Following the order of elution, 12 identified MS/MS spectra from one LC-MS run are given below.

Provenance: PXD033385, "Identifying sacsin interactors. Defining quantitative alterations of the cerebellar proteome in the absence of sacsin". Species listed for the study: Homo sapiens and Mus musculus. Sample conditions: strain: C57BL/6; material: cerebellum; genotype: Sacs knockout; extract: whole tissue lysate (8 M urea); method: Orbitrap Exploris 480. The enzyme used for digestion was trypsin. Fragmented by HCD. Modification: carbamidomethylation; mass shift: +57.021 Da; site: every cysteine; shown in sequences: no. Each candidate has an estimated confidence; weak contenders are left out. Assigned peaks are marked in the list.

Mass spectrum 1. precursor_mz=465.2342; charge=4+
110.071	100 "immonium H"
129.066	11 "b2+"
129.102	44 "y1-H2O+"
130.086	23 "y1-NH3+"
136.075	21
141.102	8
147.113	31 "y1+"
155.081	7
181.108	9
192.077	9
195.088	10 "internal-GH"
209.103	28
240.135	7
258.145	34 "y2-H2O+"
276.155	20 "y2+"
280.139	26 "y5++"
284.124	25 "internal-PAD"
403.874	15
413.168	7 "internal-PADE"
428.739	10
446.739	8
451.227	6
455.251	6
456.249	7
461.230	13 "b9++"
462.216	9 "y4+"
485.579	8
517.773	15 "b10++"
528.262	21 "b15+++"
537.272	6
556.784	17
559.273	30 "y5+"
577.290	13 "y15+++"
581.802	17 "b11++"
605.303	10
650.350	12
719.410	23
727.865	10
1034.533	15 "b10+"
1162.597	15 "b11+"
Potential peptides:
1) GAGHEIREAIQHPADEK: almost certain, 99%

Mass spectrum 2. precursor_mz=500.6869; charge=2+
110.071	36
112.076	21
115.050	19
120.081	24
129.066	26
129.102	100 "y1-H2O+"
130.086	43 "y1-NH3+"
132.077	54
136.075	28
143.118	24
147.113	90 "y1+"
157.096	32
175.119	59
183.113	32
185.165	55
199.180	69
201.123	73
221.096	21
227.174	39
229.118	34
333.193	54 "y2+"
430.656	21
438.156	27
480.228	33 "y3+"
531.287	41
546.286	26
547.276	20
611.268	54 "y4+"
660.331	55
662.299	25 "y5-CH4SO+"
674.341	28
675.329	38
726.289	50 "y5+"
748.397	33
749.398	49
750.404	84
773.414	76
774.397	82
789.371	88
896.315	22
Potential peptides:
1) NCDMM[+15.9949]WK: highly likely, 95%

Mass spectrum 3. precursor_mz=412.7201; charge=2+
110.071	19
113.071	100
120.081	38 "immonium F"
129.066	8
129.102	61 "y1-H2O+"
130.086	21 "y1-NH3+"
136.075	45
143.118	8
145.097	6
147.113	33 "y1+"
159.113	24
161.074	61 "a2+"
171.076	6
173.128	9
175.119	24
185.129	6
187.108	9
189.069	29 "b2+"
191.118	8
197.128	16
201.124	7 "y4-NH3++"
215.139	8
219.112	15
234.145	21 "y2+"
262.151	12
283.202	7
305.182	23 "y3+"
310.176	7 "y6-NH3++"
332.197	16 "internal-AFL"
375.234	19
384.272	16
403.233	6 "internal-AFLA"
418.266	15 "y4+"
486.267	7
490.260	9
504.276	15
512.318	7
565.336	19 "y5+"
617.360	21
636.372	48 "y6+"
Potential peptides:
1) GMAFLASK: almost certain, 99%

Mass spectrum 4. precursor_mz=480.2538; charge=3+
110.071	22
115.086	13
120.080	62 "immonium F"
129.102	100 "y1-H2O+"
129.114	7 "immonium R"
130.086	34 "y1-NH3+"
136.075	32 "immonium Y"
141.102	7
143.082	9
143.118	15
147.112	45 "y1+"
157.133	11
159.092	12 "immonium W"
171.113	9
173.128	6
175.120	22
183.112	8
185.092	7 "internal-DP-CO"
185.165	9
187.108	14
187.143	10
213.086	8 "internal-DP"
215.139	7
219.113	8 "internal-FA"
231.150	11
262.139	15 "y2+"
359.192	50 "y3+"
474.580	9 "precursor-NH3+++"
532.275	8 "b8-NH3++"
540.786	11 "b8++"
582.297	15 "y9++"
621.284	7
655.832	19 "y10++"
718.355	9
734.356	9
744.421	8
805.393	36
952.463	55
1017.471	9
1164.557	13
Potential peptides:
1) KFAIYRWDPDK: almost certain, 99%

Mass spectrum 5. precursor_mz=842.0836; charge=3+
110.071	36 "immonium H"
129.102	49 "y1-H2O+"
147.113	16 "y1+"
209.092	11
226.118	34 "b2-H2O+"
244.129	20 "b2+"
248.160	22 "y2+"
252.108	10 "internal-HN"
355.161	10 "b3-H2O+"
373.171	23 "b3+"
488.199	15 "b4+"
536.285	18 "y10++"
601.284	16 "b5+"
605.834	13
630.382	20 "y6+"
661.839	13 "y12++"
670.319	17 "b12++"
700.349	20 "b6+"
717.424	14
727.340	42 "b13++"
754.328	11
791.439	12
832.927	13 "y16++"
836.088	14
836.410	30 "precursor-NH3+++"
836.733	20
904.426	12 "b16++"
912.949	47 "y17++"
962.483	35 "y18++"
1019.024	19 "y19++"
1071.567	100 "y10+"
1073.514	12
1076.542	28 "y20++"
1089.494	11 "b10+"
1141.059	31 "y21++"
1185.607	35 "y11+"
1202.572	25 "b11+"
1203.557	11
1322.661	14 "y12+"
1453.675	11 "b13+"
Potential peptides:
1) DKEDLVCSAALHNPQESPATLTK: almost certain, 99%

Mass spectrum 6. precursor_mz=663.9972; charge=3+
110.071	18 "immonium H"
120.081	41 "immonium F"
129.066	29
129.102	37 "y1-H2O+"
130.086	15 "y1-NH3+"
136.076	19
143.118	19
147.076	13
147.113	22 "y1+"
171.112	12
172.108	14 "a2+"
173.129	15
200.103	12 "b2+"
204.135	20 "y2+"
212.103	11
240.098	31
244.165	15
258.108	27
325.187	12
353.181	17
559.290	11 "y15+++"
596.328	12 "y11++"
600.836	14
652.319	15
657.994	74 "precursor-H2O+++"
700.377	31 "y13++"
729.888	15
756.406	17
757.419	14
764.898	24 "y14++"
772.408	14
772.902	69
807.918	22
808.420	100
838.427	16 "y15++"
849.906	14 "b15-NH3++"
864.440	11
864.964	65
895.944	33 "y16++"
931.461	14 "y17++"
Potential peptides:
1) QADFEAHNILRESGFAGK: highly likely, 90%

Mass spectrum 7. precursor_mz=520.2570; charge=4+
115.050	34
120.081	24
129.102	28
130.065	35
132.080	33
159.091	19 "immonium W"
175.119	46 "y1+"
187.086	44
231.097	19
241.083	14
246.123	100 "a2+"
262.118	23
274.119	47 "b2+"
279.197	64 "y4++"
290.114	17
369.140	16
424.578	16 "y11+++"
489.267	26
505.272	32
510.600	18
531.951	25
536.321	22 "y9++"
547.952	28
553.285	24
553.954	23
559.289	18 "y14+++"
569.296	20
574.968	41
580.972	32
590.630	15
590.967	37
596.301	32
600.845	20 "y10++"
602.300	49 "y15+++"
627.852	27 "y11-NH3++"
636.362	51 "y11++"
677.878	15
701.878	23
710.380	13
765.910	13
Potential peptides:
1) SWEEQM[+15.9949]AEVGRSDLIRR: highly likely, 90%

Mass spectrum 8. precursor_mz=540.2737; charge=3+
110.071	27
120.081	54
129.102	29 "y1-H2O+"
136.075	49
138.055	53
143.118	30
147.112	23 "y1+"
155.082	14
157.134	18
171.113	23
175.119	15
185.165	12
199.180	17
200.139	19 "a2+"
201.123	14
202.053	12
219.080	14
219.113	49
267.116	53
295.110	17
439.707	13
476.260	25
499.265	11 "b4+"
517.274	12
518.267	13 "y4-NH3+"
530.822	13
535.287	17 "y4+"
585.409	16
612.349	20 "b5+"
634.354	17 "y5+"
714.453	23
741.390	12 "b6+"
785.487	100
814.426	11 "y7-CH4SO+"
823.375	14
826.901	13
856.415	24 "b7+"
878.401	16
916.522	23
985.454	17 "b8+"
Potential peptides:
1) NIRDLEDEVQM[+15.9949]LK: almost certain, 99%

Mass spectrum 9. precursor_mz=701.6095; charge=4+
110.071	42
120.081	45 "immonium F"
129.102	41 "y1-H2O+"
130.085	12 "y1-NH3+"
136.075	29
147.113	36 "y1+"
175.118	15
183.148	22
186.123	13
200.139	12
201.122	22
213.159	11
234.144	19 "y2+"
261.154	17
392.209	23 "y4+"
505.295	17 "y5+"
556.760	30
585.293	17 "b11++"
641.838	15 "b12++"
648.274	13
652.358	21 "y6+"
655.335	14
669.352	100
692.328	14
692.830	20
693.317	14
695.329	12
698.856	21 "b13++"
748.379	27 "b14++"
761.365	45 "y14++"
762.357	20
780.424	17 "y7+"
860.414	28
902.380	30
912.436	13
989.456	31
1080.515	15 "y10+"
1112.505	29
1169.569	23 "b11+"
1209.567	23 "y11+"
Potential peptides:
1) SGIQVRLGEDNINVVEGNEQFISASK: highly likely, 90%

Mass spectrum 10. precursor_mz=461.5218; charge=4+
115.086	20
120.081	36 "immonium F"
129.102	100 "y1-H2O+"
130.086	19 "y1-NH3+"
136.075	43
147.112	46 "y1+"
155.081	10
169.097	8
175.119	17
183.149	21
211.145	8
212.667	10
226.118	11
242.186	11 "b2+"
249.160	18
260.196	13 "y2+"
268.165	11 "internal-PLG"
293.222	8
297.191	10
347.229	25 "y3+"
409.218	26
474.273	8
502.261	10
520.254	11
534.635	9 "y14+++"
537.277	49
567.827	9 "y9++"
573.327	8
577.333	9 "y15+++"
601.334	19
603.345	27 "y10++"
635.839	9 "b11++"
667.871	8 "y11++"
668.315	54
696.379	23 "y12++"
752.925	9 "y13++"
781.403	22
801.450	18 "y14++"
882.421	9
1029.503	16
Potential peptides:
1) LKPLGEAEREFILSLK: almost certain, 99%
Further peaks fit a co-eluting peptide: YLGPAVLMQAYR (3+), giving y1+ 175.119, y3+ 409.218, y4+ 537.277, b6+ 601.334, y5+ 668.315, y6+ 781.403

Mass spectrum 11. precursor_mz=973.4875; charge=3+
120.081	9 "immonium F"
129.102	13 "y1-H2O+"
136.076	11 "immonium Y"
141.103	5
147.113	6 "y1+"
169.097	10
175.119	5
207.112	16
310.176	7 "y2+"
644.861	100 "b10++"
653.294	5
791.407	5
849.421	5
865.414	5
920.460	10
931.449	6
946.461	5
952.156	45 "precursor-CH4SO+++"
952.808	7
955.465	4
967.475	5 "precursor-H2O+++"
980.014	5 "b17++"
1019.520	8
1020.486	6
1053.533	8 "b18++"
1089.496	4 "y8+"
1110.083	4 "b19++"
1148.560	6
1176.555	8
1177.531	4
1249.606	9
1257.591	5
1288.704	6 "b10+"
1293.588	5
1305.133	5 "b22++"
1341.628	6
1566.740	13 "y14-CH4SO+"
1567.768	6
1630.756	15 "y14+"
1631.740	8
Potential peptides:
1) RFNRYPLIIDPSGQATEFIM[+15.9949]NEYK: highly likely, 90%

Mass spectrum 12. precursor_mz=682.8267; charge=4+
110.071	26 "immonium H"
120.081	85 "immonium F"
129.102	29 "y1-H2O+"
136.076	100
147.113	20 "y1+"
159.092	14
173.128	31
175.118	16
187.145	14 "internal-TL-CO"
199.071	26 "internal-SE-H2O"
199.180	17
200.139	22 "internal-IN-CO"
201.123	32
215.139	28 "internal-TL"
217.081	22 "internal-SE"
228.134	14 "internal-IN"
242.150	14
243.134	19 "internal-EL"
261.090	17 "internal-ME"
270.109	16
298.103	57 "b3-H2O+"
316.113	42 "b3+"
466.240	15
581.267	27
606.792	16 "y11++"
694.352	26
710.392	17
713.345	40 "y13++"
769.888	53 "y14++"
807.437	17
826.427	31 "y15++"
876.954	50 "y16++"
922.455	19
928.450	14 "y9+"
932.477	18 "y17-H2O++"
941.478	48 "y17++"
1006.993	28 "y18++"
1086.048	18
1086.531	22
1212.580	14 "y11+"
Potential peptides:
1) [+42.0106]-GSELESAMETLINVFHAHSGKEGDK: highly likely, 90%